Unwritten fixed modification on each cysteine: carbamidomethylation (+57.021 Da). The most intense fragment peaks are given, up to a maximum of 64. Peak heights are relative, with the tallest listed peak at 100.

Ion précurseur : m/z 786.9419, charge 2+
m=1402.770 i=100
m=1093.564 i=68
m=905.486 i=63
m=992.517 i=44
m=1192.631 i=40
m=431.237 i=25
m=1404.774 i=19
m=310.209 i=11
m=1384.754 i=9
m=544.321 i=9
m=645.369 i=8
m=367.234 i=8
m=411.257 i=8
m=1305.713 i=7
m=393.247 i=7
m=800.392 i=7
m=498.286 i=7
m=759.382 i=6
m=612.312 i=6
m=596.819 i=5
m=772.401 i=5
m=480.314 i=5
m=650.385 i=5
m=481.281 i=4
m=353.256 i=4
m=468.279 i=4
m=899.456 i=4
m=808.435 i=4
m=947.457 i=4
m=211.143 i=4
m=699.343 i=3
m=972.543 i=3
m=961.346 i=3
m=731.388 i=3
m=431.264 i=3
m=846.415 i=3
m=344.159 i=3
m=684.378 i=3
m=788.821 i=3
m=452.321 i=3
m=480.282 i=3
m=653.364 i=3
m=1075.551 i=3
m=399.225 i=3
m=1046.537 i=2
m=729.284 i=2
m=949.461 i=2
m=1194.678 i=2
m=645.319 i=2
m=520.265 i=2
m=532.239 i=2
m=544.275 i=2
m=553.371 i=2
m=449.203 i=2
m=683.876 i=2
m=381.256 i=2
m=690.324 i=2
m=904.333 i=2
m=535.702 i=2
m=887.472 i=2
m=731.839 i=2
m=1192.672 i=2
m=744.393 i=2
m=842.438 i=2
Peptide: GIPIVTSPYTIHFK - 0.99
Formula: C76H117N17O19
Intensity explained: 75%
Backbone bonds with an ion: 10 of 13
Source protein: Complement C3-like (LOC113097363, A0A6P6PBH0)
Protein positions: 342-355
Neutral mass: 1571.869 Da
Residues the ladder does not order: G1-I2, H12-K14
Assignments:
m=1402.770 i=100 = y12
m=1093.564 i=68 = y9
m=905.486 i=63 = y7
m=992.517 i=44 = y8
m=1192.631 i=40 = y10
m=431.237 i=25 = y3
m=1404.774 i=19 = unassigned
m=310.209 i=11 = internal-PIV
m=1384.754 i=9 = y12-18
m=544.321 i=9 = y4
m=645.369 i=8 = y5
m=367.234 i=8 = unassigned
m=411.257 i=8 = internal-PIVT
m=1305.713 i=7 = y11
m=393.247 i=7 = unassigned
m=800.392 i=7 = unassigned
m=498.286 i=7 = unassigned
m=759.382 i=6 = internal-PYTIHF
m=612.312 i=6 = internal-PYTIH
m=596.819 i=5 = y10^2+
m=772.401 i=5 = unassigned
m=480.314 i=5 = b5
m=650.385 i=5 = b7-18
m=481.281 i=4 = unassigned
m=353.256 i=4 = unassigned
m=468.279 i=4 = unassigned
m=899.456 i=4 = unassigned
m=808.435 i=4 = y6
m=947.457 i=4 = unassigned
m=211.143 i=4 = internal-IP
m=699.343 i=3 = unassigned
m=972.543 i=3 = unassigned
m=961.346 i=3 = unassigned
m=731.388 i=3 = unassigned
m=431.264 i=3 = unassigned
m=846.415 i=3 = unassigned
m=344.159 i=3 = unassigned
m=684.378 i=3 = unassigned
m=788.821 i=3 = unassigned
m=452.321 i=3 = a5
m=480.282 i=3 = unassigned
m=653.364 i=3 = y11^2+
m=1075.551 i=3 = y9-18
m=399.225 i=3 = unassigned
m=1046.537 i=2 = unassigned
m=729.284 i=2 = unassigned
m=949.461 i=2 = unassigned
m=1194.678 i=2 = unassigned
m=645.319 i=2 = unassigned
m=520.265 i=2 = unassigned
m=532.239 i=2 = unassigned
m=544.275 i=2 = unassigned
m=553.371 i=2 = unassigned
m=449.203 i=2 = internal-TSPY
m=683.876 i=2 = unassigned
m=381.256 i=2 = unassigned
m=690.324 i=2 = unassigned
m=904.333 i=2 = unassigned
m=535.702 i=2 = unassigned
m=887.472 i=2 = y7-18
m=731.839 i=2 = unassigned
m=1192.672 i=2 = unassigned
m=744.393 i=2 = unassigned
m=842.438 i=2 = unassigned

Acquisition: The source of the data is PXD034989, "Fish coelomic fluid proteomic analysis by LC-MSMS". The peptides result from digestion with trypsin. The instrument was timsTOF Pro.